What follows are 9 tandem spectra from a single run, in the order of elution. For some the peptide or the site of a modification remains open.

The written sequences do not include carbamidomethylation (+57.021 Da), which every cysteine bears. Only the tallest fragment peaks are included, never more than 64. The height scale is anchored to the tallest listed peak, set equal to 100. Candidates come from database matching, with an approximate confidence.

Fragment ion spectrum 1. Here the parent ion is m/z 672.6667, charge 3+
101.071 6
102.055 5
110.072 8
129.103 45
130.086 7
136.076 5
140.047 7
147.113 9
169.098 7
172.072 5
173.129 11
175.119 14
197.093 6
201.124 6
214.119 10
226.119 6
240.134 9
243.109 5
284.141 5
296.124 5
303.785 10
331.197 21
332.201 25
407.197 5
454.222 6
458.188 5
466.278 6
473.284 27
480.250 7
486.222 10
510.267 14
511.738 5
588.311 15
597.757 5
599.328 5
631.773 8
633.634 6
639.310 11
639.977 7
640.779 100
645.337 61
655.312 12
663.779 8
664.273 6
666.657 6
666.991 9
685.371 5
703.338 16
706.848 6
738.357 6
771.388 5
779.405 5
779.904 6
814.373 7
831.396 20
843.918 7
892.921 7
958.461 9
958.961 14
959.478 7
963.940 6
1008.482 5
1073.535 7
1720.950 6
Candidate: VNDEKQEVNKQDDGIQR as its M+1 isotope [99%]
Explained intensity: 32%; Observed mass: 2014.978 Da (M+1 peak); Residues the ladder does not order: K5-V8, G14-Q16
Assigned peaks:
101.071 6 imm(Q)
102.055 5 imm(E)
110.072 8 none
129.103 45 none
130.086 7 none
136.076 5 none
140.047 7 none
147.113 9 none
169.098 7 none
172.072 5 none
173.129 11 none
175.119 14 y1
197.093 6 b2-NH3
201.124 6 none
214.119 10 b2
226.119 6 none
240.134 9 none
243.109 5 none
284.141 5 none
296.124 5 none
303.785 10 none
331.197 21 none
332.201 25 none
407.197 5 y7-H2O++
454.222 6 none
458.188 5 b4
466.278 6 none
473.284 27 y4
480.250 7 y8++
486.222 10 none
510.267 14 none
511.738 5 none
588.311 15 y5
597.757 5 none
599.328 5 none
631.773 8 none
633.634 6 none
639.310 11 y16+++
639.977 7 none
640.779 100 none
645.337 61 none
655.312 12 none
663.779 8 none
664.273 6 none
666.657 6 parent-NH3+++
666.991 9 parent-NH3+++ isotope
685.371 5 none
703.338 16 y6
706.848 6 y12-NH3++
738.357 6 none
771.388 5 none
779.405 5 y13++
779.904 6 y13++ isotope
814.373 7 y7-NH3
831.396 20 y7
843.918 7 y14++
892.921 7 y15-NH3++
958.461 9 y16++
958.961 14 y16++ isotope
959.478 7 none
963.940 6 none
1008.482 5 none
1073.535 7 y9
1720.950 6 none

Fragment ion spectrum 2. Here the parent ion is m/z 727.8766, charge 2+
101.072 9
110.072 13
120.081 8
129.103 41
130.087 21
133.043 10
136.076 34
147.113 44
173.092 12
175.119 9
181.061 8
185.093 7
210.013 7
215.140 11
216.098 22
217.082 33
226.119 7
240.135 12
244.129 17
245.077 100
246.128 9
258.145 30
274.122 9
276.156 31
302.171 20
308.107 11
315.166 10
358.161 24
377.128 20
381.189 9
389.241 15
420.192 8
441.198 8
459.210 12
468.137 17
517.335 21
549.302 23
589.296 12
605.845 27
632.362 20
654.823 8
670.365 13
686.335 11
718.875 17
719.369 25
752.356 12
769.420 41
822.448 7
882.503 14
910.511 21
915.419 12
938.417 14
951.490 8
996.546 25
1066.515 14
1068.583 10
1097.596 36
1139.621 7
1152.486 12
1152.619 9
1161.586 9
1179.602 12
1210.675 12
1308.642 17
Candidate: no reliable match
Observed mass: 1453.739 Da

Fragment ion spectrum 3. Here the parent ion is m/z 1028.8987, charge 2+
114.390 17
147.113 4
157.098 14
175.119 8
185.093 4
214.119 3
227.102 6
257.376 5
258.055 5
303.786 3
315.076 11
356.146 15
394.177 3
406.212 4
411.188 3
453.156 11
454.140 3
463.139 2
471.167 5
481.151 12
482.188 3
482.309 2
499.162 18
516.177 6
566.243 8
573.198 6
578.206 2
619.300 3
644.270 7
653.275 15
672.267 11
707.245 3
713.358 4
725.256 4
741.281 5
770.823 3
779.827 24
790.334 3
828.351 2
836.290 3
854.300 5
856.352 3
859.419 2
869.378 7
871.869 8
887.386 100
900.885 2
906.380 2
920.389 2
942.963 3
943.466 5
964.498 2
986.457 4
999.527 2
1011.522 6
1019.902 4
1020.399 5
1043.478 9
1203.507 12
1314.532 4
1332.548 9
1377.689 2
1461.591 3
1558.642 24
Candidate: CN(-nh3)GPSPEECGVPHSCCVK [40%]; anything else [60%]
Observed mass: 2055.783 Da
Assigned peaks:
114.390 17 none
147.113 4 y1
157.098 14 GV internal
175.119 8 none
185.093 4 PS internal
214.119 3 none
227.102 6 PE internal
257.376 5 none
258.055 5 b2
303.786 3 none
315.076 11 b3
356.146 15 PEE internal
394.177 3 none
406.212 4 y3
411.188 3 PSPE internal
453.156 11 none
454.140 3 none
463.139 2 none
471.167 5 a5
481.151 12 b5-H2O
482.188 3 none
482.309 2 none
499.162 18 b5
516.177 6 PEEC internal
566.243 8 y4
573.198 6 PEECG internal
578.206 2 b6-H2O
619.300 3 none
644.270 7 none
653.275 15 y5
672.267 11 PEECGV internal
707.245 3 b7-H2O
713.358 4 none
725.256 4 b7
741.281 5 PHSCCV internal
770.823 3 y13-H2O++
779.827 24 y13++
790.334 3 y6
828.351 2 none
836.290 3 b8-H2O
854.300 5 b8
856.352 3 none
859.419 2 none
869.378 7 y7-H2O
871.869 8 y15++
887.386 100 y7
900.885 2 none
906.380 2 none
920.389 2 none
942.963 3 none
943.466 5 none
964.498 2 none
986.457 4 y8
999.527 2 none
1011.522 6 none
1019.902 4 parent-H2O++
1020.399 5 parent-NH3++
1043.478 9 y9
1203.507 12 y10
1314.532 4 y11-H2O
1332.548 9 y11
1377.689 2 none
1461.591 3 y12
1558.642 24 y13

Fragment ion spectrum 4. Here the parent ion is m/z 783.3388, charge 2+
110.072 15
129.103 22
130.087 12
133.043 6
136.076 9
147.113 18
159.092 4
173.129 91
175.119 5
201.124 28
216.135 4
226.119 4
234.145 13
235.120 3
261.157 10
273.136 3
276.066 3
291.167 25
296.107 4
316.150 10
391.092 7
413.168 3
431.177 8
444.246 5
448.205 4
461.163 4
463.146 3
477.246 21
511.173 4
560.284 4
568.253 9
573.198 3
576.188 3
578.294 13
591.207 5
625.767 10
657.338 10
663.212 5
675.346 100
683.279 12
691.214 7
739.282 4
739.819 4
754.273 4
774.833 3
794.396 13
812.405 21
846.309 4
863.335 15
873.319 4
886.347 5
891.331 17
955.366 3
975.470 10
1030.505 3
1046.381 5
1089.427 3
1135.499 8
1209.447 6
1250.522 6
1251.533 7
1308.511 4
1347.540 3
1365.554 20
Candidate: SLDDCYHPAW(ox)GTK [65%]; anything else [35%]
Observed mass: 1564.663 Da
Assigned peaks:
110.072 15 imm(H)
129.103 22 y1-H2O
130.087 12 y1-NH3
133.043 6 imm(C(cam))
136.076 9 imm(Y)
147.113 18 y1
159.092 4 imm(W)
173.129 91 a2
175.119 5 none
201.124 28 b2
216.135 4 none
226.119 4 none
234.145 13 none
235.120 3 HP internal
261.157 10 none
273.136 3 none
276.066 3 DC internal
291.167 25 none
296.107 4 none
316.150 10 b3
391.092 7 DDC internal
413.168 3 b4-H2O
431.177 8 b4
444.246 5 none
448.205 4 none
461.163 4 CYH internal
463.146 3 none
477.246 21 none
511.173 4 none
560.284 4 y5-H2O
568.253 9 y9++
573.198 3 b5-H2O
576.188 3 DCYH internal
578.294 13 y5
591.207 5 b5
625.767 10 y10++
657.338 10 y6-H2O
663.212 5 none
675.346 100 y6
683.279 12 y11++
691.214 7 none
739.282 4 none
739.819 4 y12++
754.273 4 b6
774.833 3 parent-NH3++
794.396 13 y7-H2O
812.405 21 y7
846.309 4 none
863.335 15 a7
873.319 4 b7-H2O
886.347 5 none
891.331 17 b7
955.366 3 none
975.470 10 y8
1030.505 3 none
1046.381 5 none
1089.427 3 none
1135.499 8 y9
1209.447 6 none
1250.522 6 y10
1251.533 7 y10 isotope
1308.511 4 none
1347.540 3 y11-H2O
1365.554 20 y11

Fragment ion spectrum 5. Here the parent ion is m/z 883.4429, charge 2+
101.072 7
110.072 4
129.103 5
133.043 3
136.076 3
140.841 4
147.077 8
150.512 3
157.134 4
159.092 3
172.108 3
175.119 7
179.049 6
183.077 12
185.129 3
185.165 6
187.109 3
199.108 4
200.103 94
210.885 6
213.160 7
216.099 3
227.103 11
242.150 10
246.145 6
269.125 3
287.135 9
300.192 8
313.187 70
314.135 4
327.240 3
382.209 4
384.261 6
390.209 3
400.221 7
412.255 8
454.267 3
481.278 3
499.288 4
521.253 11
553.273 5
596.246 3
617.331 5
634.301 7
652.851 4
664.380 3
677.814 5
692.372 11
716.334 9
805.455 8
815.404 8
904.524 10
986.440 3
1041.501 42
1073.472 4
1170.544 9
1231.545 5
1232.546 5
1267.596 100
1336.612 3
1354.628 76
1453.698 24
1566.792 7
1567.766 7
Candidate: unassigned
Observed mass: 1764.871 Da

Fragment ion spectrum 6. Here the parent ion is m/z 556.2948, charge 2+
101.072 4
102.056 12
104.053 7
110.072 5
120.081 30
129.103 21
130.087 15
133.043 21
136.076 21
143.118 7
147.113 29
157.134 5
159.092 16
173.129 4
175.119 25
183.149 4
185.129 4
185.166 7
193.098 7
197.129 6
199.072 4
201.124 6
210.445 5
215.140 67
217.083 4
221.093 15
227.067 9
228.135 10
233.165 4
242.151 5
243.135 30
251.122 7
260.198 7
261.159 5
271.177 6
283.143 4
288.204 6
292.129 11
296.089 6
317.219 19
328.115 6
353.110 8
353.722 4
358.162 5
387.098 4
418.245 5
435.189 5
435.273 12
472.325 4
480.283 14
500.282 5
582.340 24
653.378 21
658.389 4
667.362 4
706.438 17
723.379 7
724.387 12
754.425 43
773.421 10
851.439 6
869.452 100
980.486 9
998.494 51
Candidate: IEDTAFFLR [99%]
Explained intensity: 55%; Observed mass: 1110.575 Da; Residues the ladder does not order: none
Assigned peaks:
101.072 4 none
102.056 12 imm(E)
104.053 7 none
110.072 5 none
120.081 30 imm(F)
129.103 21 none
130.087 15 none
133.043 21 none
136.076 21 none
143.118 7 none
147.113 29 none
157.134 5 none
159.092 16 none
173.129 4 none
175.119 25 y1
183.149 4 none
185.129 4 none
185.166 7 none
193.098 7 none
197.129 6 none
199.072 4 DT-H2O internal
201.124 6 none
210.445 5 none
215.140 67 a2
217.083 4 DT internal
221.093 15 none
227.067 9 none
228.135 10 none
233.165 4 FL-CO internal
242.151 5 none
243.135 30 b2
251.122 7 none
260.198 7 none
261.159 5 FL internal
271.177 6 y2-NH3
283.143 4 none
288.204 6 y2
292.129 11 none
296.089 6 none
317.219 19 none
328.115 6 none
353.110 8 none
353.722 4 none
358.162 5 b3
387.098 4 none
418.245 5 y3-NH3
435.189 5 DTAF internal
435.273 12 y3
472.325 4 none
480.283 14 none
500.282 5 none
582.340 24 y4
653.378 21 y5
658.389 4 none
667.362 4 none
706.438 17 none
723.379 7 none
724.387 12 none
754.425 43 y6
773.421 10 none
851.439 6 y7-H2O
869.452 100 y7
980.486 9 y8-H2O
998.494 51 y8

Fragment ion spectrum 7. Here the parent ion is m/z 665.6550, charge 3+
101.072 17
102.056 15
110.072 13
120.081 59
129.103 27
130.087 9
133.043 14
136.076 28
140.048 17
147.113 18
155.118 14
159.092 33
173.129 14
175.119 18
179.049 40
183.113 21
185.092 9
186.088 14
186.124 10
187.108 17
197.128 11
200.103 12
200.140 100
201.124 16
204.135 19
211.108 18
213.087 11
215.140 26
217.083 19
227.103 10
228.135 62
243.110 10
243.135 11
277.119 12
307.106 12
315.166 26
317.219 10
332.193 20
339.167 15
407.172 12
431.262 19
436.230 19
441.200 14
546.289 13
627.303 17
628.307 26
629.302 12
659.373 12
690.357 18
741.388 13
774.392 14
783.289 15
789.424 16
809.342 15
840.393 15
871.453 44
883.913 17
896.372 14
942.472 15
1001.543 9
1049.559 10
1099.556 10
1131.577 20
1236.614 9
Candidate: NLSPWCHDIPDIDVQGK as its M+1 isotope [99%]
Explained intensity: 58%; Observed mass: 1993.943 Da (M+1 peak); Residues the ladder does not order: P4-C6, D8-I9
Assigned peaks:
101.072 17 imm(Q)
102.056 15 none
110.072 13 imm(H)
120.081 59 none
129.103 27 y1-H2O
130.087 9 y1-NH3
133.043 14 imm(C(cam))
136.076 28 none
140.048 17 none
147.113 18 y1
155.118 14 none
159.092 33 imm(W)
173.129 14 LS-CO internal
175.119 18 none
179.049 40 none
183.113 21 LS-H2O internal
185.092 9 SP internal
186.088 14 QG internal
186.124 10 y2-H2O
187.108 17 y2-NH3
197.128 11 none
200.103 12 none
200.140 100 a2
201.124 16 LS internal
204.135 19 y2
211.108 18 b2-NH3
213.087 11 PD internal
215.140 26 none
217.083 19 none
227.103 10 none
228.135 62 b2
243.110 10 none
243.135 11 none
277.119 12 none
307.106 12 none
315.166 26 b3
317.219 10 none
332.193 20 y3
339.167 15 none
407.172 12 none
431.262 19 y4
436.230 19 y8++
441.200 14 DIPD internal
546.289 13 y5
627.303 17 y16+++
628.307 26 none
629.302 12 none
659.373 12 y6
690.357 18 none
741.388 13 none
774.392 14 y7
783.289 15 none
789.424 16 none
809.342 15 PWCHDI internal
840.393 15 y14++
871.453 44 y8
883.913 17 y15++
896.372 14 none
942.472 15 none
1001.543 9 none
1049.559 10 none
1099.556 10 y10
1131.577 20 none
1236.614 9 y11

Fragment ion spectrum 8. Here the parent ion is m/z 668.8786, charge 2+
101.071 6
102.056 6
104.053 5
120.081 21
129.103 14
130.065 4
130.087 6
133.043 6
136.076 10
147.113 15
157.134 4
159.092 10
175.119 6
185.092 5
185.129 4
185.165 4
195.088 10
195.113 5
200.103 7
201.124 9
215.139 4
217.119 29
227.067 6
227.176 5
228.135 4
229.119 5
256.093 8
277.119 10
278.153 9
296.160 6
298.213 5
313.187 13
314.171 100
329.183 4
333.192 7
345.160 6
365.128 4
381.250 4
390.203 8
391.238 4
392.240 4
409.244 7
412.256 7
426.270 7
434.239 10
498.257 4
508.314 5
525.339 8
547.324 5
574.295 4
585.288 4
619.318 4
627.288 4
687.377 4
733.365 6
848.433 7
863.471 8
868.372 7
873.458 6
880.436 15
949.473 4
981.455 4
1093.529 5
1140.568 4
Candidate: QAILVLNSPSPPT [99%]
Explained intensity: 38%; Observed mass: 1335.743 Da; Residues the ladder does not order: Q1-A2, L6-N7, P9-S10, P12-T13
Assigned peaks:
101.071 6 a1
102.056 6 y1-H2O
104.053 5 none
120.081 21 none
129.103 14 none
130.065 4 none
130.087 6 none
133.043 6 none
136.076 10 none
147.113 15 none
157.134 4 none
159.092 10 none
175.119 6 none
185.092 5 none
185.129 4 none
185.165 4 none
195.088 10 none
195.113 5 none
200.103 7 b2
201.124 9 none
215.139 4 none
217.119 29 y2
227.067 6 none
227.176 5 none
228.135 4 none
229.119 5 none
256.093 8 none
277.119 10 none
278.153 9 none
296.160 6 b3-NH3
298.213 5 AIL internal
313.187 13 b3
314.171 100 y3
329.183 4 none
333.192 7 none
345.160 6 none
365.128 4 none
381.250 4 none
390.203 8 none
391.238 4 none
392.240 4 none
409.244 7 b4-NH3
412.256 7 none
426.270 7 b4
434.239 10 none
498.257 4 y5
508.314 5 b5-NH3
525.339 8 b5
547.324 5 none
574.295 4 none
585.288 4 y6
619.318 4 none
627.288 4 none
687.377 4 none
733.365 6 none
848.433 7 none
863.471 8 none
868.372 7 none
873.458 6 none
880.436 15 none
949.473 4 none
981.455 4 none
1093.529 5 none
1140.568 4 none

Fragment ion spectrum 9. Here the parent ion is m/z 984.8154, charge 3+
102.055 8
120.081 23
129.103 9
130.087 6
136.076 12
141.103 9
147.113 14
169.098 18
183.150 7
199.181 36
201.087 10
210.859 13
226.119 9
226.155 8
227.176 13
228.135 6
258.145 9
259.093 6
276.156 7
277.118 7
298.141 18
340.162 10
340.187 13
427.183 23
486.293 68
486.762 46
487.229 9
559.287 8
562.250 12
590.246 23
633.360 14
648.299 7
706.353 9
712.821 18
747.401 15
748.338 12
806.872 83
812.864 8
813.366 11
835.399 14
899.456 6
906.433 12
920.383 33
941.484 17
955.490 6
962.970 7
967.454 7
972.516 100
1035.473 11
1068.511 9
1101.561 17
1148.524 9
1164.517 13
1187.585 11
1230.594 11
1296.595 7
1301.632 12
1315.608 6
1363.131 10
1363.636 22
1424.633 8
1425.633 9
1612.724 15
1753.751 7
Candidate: LLPAEEYPKGFEFEAEEPQNFPLEK as its M+1 isotope [90%]
Explained intensity: 64%; Observed mass: 2951.424 Da (M+1 peak); Residues the ladder does not order: P3-Y7, P8-E14, P18-Q19, P22-L23
Assigned peaks:
102.055 8 imm(E)
120.081 23 imm(F)
129.103 9 y1-H2O
130.087 6 y1-NH3
136.076 12 imm(Y)
141.103 9 PA-CO internal
147.113 14 y1
169.098 18 PA internal
183.150 7 none
199.181 36 a2
201.087 10 AE internal
210.859 13 none
226.119 9 PQ internal
226.155 8 PK internal
227.176 13 b2
228.135 6 none
258.145 9 y2-H2O
259.093 6 EE internal
276.156 7 y2
277.118 7 FE internal
298.141 18 PAE internal
340.162 10 PQN internal
340.187 13 PLE internal
427.183 23 PAEE internal
486.293 68 y4
486.762 46 y8++
487.229 9 PQNF internal
559.287 8 PKGFE internal
562.250 12 none
590.246 23 PAEEY internal
633.360 14 y5
648.299 7 none
706.353 9 PKGFEF internal
712.821 18 none
747.401 15 y6
748.338 12 none
806.872 83 none
812.864 8 none
813.366 11 none
835.399 14 none
899.456 6 none
906.433 12 none
920.383 33 none
941.484 17 none
955.490 6 y8-NH3
962.970 7 none
967.454 7 none
972.516 100 y8
1035.473 11 none
1068.511 9 y18++
1101.561 17 y9
1148.524 9 none
1164.517 13 none
1187.585 11 none
1230.594 11 y10
1296.595 7 none
1301.632 12 y11
1315.608 6 none
1363.131 10 y23++
1363.636 22 y23++ isotope
1424.633 8 none
1425.633 9 none
1612.724 15 none
1753.751 7 none

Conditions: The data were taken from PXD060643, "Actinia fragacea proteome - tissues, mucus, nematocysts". Sampled organism(s): Actinia fragacea. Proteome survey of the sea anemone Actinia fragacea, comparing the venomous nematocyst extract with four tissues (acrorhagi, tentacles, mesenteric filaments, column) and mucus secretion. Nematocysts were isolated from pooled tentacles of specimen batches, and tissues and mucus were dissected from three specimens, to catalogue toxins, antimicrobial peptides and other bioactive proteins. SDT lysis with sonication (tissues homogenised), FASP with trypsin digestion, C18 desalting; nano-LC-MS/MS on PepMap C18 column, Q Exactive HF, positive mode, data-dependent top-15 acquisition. Enzyme: trypsin. MS/MS on Q Exactive HF, fragmentation by HCD.